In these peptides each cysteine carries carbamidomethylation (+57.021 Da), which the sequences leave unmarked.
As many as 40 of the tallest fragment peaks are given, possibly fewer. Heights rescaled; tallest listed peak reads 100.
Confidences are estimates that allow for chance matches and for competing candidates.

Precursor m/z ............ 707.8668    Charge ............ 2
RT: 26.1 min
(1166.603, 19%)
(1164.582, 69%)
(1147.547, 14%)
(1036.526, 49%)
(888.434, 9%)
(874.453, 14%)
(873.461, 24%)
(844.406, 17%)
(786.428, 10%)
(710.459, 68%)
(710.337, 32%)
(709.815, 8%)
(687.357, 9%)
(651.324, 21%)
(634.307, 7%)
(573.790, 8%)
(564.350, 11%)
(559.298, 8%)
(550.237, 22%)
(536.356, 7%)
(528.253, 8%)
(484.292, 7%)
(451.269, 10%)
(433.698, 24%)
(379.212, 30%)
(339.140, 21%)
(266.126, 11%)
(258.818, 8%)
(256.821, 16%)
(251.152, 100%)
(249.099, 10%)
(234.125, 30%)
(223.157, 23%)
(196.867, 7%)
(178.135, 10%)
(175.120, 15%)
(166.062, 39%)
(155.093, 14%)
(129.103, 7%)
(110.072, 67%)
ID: LHQYSVQQQQR
P(correct): 99%
Mass error: +5.5 ppm | Share of listed intensity explained: 52% | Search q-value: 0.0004 | Organism: Candida albicans | Observed mass: 1413.719 Da | Order not fixed by the main ion series: none
Matched peaks:
(1166.603, 19%) ?
(1164.582, 69%) y9
(1147.547, 14%) y9-NH3
(1036.526, 49%) y8
(888.434, 9%) ?
(874.453, 14%) ?
(873.461, 24%) y7
(844.406, 17%) ?
(786.428, 10%) y6
(710.459, 68%) ?
(710.337, 32%) ?
(709.815, 8%) ?
(687.357, 9%) y5
(651.324, 21%) y10(2+)
(634.307, 7%) ?
(573.790, 8%) y9-H2O(2+)
(564.350, 11%) ?
(559.298, 8%) y4
(550.237, 22%) ?
(536.356, 7%) ?
(528.253, 8%) ?
(484.292, 7%) ?
(451.269, 10%) ?
(433.698, 24%) ?
(379.212, 30%) b3
(339.140, 21%) ?
(266.126, 11%) int HQ
(258.818, 8%) ?
(256.821, 16%) ?
(251.152, 100%) b2
(249.099, 10%) ?
(234.125, 30%) ?
(223.157, 23%) a2
(196.867, 7%) ?
(178.135, 10%) ?
(175.120, 15%) y1
(166.062, 39%) ?
(155.093, 14%) ?
(129.103, 7%) ?
(110.072, 67%) immonium H

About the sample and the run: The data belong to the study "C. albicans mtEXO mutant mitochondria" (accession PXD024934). The specimen is from Candida albicans. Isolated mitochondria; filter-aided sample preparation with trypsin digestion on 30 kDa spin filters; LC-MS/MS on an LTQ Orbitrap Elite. Sample conditions: material: isolated mitochondria; extract: FASP trypsin digest. Proteolysis: trypsin. Fragmentation was carried out by HCD, with LTQ Orbitrap Elite as the instrument.